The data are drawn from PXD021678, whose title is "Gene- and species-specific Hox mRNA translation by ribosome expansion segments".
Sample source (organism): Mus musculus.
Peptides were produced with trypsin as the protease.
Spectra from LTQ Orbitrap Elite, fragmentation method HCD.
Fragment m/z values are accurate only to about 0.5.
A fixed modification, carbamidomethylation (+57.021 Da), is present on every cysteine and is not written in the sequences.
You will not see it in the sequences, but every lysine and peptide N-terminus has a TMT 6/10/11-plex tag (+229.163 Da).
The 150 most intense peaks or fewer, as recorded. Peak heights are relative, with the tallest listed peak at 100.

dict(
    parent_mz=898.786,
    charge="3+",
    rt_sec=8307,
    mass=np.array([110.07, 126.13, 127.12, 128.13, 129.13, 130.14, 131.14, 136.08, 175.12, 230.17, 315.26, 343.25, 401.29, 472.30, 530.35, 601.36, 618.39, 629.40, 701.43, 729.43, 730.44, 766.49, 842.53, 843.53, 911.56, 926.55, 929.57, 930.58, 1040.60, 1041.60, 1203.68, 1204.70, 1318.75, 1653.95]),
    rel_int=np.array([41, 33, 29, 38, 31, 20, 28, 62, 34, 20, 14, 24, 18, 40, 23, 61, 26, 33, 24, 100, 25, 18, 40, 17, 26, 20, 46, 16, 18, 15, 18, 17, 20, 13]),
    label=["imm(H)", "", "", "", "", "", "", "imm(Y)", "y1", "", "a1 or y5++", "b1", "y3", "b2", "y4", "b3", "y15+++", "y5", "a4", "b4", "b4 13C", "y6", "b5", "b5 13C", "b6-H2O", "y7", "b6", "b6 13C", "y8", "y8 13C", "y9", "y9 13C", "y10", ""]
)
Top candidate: LEEQLSINGYDYNCHVELIR - 99%
Modified residues: only the fixed ones | Molecular formula: C115[13C]4H185N30[15N]O38S | Intensity explained: 79% | Bonds covered: 15 of 19 | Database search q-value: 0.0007 | From protein: Spliceosome associated factor 3, U4/U6 recycling protein (Sart3, Q9JLI8) | Taxon: Mus musculus | Precursor neutral mass: 2693.336 Da | Order not shown by the fragments: I7-Y10